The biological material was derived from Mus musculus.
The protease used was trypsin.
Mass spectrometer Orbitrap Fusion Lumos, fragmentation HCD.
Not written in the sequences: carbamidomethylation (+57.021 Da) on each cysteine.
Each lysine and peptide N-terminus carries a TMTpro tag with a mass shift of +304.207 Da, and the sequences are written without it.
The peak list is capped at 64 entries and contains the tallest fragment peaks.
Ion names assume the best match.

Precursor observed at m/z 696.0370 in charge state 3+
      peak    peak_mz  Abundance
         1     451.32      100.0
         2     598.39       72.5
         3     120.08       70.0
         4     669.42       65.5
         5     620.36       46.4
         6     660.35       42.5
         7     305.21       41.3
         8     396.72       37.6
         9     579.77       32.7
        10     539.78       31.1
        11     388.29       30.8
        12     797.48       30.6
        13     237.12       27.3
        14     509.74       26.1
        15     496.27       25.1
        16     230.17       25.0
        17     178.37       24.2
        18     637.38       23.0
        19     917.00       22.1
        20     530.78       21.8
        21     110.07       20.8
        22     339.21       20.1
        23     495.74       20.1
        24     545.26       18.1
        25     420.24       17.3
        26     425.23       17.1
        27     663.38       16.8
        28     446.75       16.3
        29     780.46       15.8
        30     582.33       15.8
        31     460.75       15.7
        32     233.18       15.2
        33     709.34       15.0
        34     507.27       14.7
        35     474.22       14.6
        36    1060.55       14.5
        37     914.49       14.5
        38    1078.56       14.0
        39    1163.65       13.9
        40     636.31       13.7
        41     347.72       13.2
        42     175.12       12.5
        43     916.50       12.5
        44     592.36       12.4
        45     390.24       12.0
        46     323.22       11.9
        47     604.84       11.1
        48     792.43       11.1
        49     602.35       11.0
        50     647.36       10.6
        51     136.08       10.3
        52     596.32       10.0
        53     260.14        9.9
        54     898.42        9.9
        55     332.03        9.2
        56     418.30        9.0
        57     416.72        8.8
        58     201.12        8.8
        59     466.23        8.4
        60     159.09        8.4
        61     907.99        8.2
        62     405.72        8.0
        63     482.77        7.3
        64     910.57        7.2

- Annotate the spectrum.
  y1+ 451.32 | y2+ 598.39 | y3+ 669.42 | y4+ 797.48 | y5+ 910.57 | b5++ 474.22 | b6++ 509.74 | b7++ 545.26 | b10++ 709.34 | y4-NH3+ 780.46 | y10-H2O++ 647.36 | b3-H3PO4++ 339.21 | b4-H3PO4+ 792.43 | b4-H3PO4++ 396.72 | b5-H3PO4++ 425.23 | b6-H3PO4++ 460.75 | b7-H3PO4++ 496.27 | b8-H3PO4+ 1078.56 | b8-H3PO4++ 539.78 | b8-H2O++ 579.77 | b9-H3PO4++ 596.32 | b9-H2O++ 636.31 | b10-H3PO4++ 660.35 | parent-H3PO4+++ 663.38 | internal SI 201.12 | F immonium 120.08 | tag ion 305.21

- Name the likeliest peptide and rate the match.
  {"RFS[Phospho]DGAASIQAFK": 0.99}

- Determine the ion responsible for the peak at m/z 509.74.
  The m/z 509.74 peak is b6++, meaning the first 6 residues (RFSDGA), charge 2+.

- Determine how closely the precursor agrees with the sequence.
  Expected m/z 696.0375; deviation -0.7 ppm.